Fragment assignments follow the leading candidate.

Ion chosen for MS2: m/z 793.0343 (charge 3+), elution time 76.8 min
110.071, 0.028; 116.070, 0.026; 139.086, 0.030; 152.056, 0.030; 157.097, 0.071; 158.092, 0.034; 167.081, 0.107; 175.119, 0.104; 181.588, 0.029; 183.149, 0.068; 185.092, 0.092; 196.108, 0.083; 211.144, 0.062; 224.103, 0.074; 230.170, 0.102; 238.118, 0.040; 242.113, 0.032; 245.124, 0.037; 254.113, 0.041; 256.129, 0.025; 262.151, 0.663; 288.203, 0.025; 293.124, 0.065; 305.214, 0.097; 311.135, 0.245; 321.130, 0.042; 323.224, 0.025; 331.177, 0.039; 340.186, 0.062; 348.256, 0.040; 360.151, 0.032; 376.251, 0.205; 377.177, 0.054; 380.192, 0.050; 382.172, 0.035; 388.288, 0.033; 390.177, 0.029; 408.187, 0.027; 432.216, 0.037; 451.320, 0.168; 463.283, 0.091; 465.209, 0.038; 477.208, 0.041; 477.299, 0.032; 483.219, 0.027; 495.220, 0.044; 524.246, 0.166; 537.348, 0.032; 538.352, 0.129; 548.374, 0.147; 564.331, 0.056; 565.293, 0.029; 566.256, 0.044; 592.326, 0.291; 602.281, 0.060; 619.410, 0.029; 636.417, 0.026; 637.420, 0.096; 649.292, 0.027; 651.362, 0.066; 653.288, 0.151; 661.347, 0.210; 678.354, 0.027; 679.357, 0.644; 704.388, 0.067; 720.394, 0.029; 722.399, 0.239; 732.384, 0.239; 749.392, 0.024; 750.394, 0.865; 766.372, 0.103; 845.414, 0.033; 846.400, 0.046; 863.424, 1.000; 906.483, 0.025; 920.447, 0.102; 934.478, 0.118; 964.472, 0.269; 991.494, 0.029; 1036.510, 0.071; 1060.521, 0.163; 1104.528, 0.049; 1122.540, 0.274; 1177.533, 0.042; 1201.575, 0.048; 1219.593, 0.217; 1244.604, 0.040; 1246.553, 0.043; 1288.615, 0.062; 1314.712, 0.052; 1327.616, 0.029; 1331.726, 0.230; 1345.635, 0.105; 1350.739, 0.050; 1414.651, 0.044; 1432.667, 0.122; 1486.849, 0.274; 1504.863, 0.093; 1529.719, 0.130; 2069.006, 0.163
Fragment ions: y1 = 175.119, y2 = 262.151, y3 = 377.177, y4 = 524.246, y5 = 653.288, y6 = 766.372, y7 = 863.424, y7(2+) = 432.216, y8 = 964.472, y10 = 1122.540, y11 = 1219.593, b1 = 376.251, b2 = 463.283, b3 = 592.326, b4 = 679.357, b5 = 750.394, b7 = 934.478, b8 = 991.494, y1-NH3 = 158.092, y2-NH3 = 245.124, y3-NH3 = 360.151, y4-NH3(2+) = 254.113, y7-H2O = 845.414, y7-NH3 = 846.400, y10-H2O = 1104.528, y11-H2O = 1201.575, y12-H3PO4 = 1288.615, y13-H3PO4 = 1345.635, y14-H3PO4 = 1432.667, y15-H3PO4 = 1529.719, b4-H2O = 661.347, b5-H2O = 732.384, b9-H3PO4 = 1060.521, b11-H3PO4 = 1244.604, a1 = 348.256, a3 = 564.331, a4 = 651.362, a5 = 722.399, a7 = 906.483, PS-CO internal = 157.097, PS-H2O internal = 167.081, PL-CO internal = 183.149, PS internal = 185.092, PL internal = 211.144, PSG-H2O internal = 224.103, SAP-H2O internal = 238.118, PSG internal = 242.113, SAP internal = 256.129, PLE internal = 340.186, PLEFD internal = 602.281, whole tag = 305.214
Best match: (+304.21)-ASESAPSGS(+79.97)PSATPLEFDSR
Certainty: 0.99
Chemical formula: C91[13C]7H155N24[15N]2O40P; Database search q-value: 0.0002; Order not fixed by the main ion series: P6-S7, S11-A12

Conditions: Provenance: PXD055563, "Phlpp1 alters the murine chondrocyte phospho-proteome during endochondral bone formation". Source species: Mus musculus. Sample details: material: chondrocytes; extract: phosphopeptide enriched (Fe-NTA); fraction: 08. Digested with trypsin. The mass spectrometer was Orbitrap Fusion Lumos.